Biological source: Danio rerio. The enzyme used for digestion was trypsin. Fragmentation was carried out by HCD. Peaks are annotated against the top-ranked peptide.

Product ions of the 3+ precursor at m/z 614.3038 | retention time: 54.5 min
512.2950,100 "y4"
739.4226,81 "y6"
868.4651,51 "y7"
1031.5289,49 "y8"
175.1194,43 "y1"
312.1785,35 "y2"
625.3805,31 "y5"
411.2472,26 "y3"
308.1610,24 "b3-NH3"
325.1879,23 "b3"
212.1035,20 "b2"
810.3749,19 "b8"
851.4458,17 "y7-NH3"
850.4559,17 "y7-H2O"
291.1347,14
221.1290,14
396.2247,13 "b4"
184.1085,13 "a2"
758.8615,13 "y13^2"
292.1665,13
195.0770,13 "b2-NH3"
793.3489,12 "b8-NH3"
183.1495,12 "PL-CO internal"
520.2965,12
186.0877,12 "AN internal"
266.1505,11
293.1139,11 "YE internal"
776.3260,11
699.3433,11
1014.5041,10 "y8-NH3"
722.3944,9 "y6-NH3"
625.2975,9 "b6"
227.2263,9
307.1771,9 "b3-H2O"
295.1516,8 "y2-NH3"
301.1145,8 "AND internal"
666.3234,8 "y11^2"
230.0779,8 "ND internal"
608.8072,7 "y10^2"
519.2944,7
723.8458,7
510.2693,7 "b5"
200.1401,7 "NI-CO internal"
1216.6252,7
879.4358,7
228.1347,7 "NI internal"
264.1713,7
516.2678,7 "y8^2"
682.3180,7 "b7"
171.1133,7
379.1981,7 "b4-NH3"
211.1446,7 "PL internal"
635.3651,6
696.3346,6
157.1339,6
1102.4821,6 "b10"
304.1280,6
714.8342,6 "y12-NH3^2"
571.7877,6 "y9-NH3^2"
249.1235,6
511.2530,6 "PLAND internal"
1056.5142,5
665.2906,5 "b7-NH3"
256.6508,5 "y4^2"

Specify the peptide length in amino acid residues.
A total of 16 residues.

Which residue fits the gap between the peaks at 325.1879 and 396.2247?
The peaks are 71.0368 apart, matching alanine (A) with residue mass 71.0371.

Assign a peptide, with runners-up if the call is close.
* NPLANDGQYENITVHR [98%]

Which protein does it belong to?
X-ray repair cross-complementing protein 5-like isoform X1 (LOC141374965, A0AC58GI60), residues 129 to 144; number of other genes with the same peptide: 1.

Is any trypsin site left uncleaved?
No missed sites.